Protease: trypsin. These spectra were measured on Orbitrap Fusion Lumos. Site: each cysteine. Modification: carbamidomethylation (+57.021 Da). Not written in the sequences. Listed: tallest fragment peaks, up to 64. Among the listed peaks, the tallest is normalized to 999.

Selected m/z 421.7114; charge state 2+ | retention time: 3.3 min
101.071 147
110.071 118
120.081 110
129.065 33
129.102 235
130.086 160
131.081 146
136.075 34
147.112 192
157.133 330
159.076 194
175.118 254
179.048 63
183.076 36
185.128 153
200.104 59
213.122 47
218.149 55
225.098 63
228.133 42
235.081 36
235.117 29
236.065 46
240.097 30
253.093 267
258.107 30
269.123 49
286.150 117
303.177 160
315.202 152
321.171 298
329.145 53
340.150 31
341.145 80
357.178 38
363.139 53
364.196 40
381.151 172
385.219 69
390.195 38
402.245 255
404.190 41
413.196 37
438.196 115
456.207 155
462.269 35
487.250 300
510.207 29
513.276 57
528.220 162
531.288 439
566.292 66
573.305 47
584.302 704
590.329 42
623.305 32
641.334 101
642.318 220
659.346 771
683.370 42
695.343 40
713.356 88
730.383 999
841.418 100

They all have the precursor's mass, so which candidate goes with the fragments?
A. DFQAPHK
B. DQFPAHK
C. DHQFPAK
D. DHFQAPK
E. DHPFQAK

C, sequence DHQFPAK. How many b and y ions does each candidate match? 2 for A, 2 for B, 9 for C, 6 for D and 5 for E.

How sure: almost certain
Labelled peaks:
101.071	immonium Q
110.071	immonium H
120.081	immonium F
129.102	y(1)-18
130.086	y(1)-17
147.112	y(1)
218.149	y(2)
225.098	a(2)
235.081	b(2)-18
253.093	b(2)
315.202	y(3)
363.139	b(3)-18
364.196	y(6)^2
381.151	b(3)
413.196	precursor-17^2
462.269	y(4)
510.207	b(4)-18
528.220	b(4)
573.305	y(5)-17
590.329	y(5)